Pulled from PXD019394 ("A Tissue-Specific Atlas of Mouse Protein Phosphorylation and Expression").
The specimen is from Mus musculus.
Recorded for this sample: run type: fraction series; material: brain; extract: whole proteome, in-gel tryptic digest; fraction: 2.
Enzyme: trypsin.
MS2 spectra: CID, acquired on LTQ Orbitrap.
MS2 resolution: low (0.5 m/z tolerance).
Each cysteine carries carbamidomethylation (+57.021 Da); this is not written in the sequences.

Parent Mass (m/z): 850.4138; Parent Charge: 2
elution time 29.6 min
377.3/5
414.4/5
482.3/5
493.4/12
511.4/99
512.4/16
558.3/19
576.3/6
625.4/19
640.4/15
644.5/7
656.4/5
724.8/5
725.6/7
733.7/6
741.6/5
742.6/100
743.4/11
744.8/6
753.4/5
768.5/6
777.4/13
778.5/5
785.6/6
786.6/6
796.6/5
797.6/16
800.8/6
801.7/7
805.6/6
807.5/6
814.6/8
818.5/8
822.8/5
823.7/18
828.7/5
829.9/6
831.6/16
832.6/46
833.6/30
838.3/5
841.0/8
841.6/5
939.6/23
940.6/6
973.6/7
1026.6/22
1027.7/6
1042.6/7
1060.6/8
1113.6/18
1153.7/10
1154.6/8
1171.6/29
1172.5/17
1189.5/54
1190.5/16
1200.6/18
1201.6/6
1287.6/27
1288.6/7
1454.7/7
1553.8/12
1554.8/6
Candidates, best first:
* ESPVSSSSGNQEPPAVK: very strong, 99%
Formula: C70H114N20O29
Theoretical neutral mass: 1698.8061 Da
Error: +4.1 ppm
Bonds covered: 13 of 16
Protein match: DmX-like protein 1 (Dmxl1, Q6PNC0)
Observed mass: 1698.813 Da
Residues the ladder does not order: E1-S2, P3-V4, P14-A15
Fragment ions:
y4 414.4
y5 511.4
y6 640.4
y7 768.5
y9 939.6
y10 1026.6
y11 1113.6
y12 1200.6
y13 1287.6
y13++ 644.5
y15++ 742.6
b9 818.5
b11 1060.6
b12 1189.5
b15 1454.7
b16 1553.8
y5-H2O 493.4
b5-H2O 482.3
b7-H2O 656.4
b12-H2O 1171.6
precursor-H2O++ 841.6
y5 isotope 512.4
y9 isotope 940.6
y10 isotope 1027.7
b12 isotope 1190.5
y12 isotope 1201.6
y13 isotope 1288.6
b16 isotope 1554.8